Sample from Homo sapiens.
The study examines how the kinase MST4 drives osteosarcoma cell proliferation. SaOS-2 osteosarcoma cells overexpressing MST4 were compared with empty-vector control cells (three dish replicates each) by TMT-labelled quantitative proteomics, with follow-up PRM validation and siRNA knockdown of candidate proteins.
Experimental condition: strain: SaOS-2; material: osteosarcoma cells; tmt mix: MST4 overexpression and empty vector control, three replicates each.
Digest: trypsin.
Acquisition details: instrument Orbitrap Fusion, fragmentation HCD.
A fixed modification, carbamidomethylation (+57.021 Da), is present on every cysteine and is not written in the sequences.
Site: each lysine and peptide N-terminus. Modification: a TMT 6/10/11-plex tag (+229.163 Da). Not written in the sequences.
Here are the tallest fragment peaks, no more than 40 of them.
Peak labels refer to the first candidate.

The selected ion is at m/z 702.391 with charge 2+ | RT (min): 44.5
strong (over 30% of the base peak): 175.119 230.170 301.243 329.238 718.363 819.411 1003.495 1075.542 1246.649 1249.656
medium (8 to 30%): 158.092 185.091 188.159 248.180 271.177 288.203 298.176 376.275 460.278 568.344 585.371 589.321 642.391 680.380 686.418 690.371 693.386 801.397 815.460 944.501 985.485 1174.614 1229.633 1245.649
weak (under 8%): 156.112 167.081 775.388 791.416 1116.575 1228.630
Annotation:
  175.119 y1 +R
  288.203 y2 +L
  585.371 y5 +PSI
  686.418 y6 +T
  815.460 y7 +E
  944.501 y8 +E
  1075.542 y9 +M
  329.238 b1 +V
  460.278 b2 +M
  589.321 b3 +E
  718.363 b4 +E
  819.411 b5 +T
  1003.495 b7 +PS
  1116.575 b8 +I
  158.092 y1-NH3
  271.177 y2-NH3
  568.344 y5-NH3
  801.397 b5-H2O
  985.485 b7-H2O
  301.243 a1
  690.371 a4
  791.416 a5
  693.386 parent-H2O^2
  167.081 int(PS-H2O)
  185.091 int(PS)
  298.176 int(PSI)
  230.170 cleaved tag
Sequence: VMEETPSILR - high
PTMs: only the fixed ones
Explained intensity: 74%
From protein: Rab11 family-interacting protein 2 (RAB11FIP2, Q7L804)
Protein's organism: Homo sapiens
Measured neutral mass: 1402.767 Da